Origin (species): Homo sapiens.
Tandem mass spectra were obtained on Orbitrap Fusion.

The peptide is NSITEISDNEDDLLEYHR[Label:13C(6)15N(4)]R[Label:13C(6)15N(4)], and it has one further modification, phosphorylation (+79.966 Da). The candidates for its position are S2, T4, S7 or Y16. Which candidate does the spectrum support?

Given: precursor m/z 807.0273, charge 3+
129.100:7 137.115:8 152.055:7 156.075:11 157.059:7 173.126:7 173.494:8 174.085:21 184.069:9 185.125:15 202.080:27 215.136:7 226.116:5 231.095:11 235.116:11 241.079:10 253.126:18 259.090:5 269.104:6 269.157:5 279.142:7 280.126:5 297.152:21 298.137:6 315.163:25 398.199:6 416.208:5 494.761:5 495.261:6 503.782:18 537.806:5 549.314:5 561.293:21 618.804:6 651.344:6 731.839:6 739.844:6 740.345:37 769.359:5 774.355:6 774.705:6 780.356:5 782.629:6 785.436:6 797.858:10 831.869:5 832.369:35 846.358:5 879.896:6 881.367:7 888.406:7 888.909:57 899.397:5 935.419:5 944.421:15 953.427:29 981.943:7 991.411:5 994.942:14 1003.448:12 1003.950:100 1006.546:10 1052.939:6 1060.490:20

The modification is located at S7, i.e. NSITEIS[Phospho]DNEDDLLEYHR[Label:13C(6)15N(4)]R[Label:13C(6)15N(4)]. Compatible with b_4 at 416.208 and y_13²⁺ at 881.367: S7. Not compatible: T4. b_2 at 202.080, b_3 at 315.163 and y_13²⁺ at 881.367 can be matched with the modification on S7, but not with it on S2. S7, not Y16, is consistent with y_7²⁺ at 503.782, y_8²⁺ at 561.293 and y_11²⁺ at 740.345.

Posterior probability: 0.99
Peaks accounted for: 174.085 = a_2 | 184.069 = b_2-H2O | 185.125 = y_1 | 202.080 = b_2 | 215.136 = internal IT | 231.095 = internal TE | 297.152 = b_3-H2O | 298.137 = b_3-NH3 | 315.163 = b_3 | 398.199 = b_4-H2O | 416.208 = b_4 | 495.261 = y_7-NH3²⁺ | 503.782 = y_7²⁺ | 561.293 = y_8²⁺ | 618.804 = y_9²⁺ | 651.344 = y_4 | 731.839 = y_11-NH3²⁺ | 740.345 = y_11²⁺ | 774.355 = prec-H3PO4³⁺ | 797.858 = y_12²⁺ | 832.369 = y_13-H3PO4²⁺ | 881.367 = y_13²⁺ | 888.909 = y_14-H3PO4²⁺ | 953.427 = y_15-H3PO4²⁺ | 1003.950 = y_16-H3PO4²⁺ | 1006.546 = y_7 | 1052.939 = y_16²⁺ | 1060.490 = y_17-H3PO4²⁺